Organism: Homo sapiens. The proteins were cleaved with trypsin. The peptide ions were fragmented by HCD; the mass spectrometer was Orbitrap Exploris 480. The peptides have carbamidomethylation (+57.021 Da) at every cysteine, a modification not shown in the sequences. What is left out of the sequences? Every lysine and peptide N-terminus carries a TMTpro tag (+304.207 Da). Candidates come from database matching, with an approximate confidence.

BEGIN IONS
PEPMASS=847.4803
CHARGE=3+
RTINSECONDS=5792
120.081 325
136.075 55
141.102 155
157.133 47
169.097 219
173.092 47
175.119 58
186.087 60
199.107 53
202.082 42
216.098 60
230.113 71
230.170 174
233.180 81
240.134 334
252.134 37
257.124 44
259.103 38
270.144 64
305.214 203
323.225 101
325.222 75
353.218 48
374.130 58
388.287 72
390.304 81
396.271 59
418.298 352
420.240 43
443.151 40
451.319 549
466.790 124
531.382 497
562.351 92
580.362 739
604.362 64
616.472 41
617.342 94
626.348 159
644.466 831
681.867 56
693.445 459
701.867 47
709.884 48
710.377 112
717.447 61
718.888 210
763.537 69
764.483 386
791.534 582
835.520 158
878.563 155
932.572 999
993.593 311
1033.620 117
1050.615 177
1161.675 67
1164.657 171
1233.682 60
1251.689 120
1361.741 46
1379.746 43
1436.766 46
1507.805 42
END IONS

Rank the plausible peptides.
LLLFSDGNSQGATPAAIEK, very high

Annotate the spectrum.
F immonium 120.081, internal-PA-CO 141.102, internal-PA 169.097, internal-AT 173.092, internal-QG 186.087, internal-TP 199.107, internal-NS 202.082, internal-SQ 216.098, internal-GAT 230.113, internal-PAA 240.134, internal-ATP-H2O 252.134, internal-QGA 257.124, internal-GNS 259.103, internal-ATP 270.144, tag ion 305.214, internal-PAAI 353.218, internal-SDGN 374.130, a1+ 390.304, b1+ 418.298, y1+ 451.319, y6++ 466.790, b2+ 531.382, y2-H2O+ 562.351, y2+ 580.362, a3+ 616.472, b3+ 644.466, y3+ 693.445, a4+ 763.537, y4+ 764.483, b4+ 791.534, y5+ 835.520, b5+ 878.563, y6+ 932.572, b6+ 993.593, y7+ 1033.620, b7+ 1050.615, y9+ 1161.675, b8+ 1164.657, b9-H2O+ 1233.682, b9+ 1251.689, b10-H2O+ 1361.741, b10+ 1379.746, b11+ 1436.766, b12+ 1507.805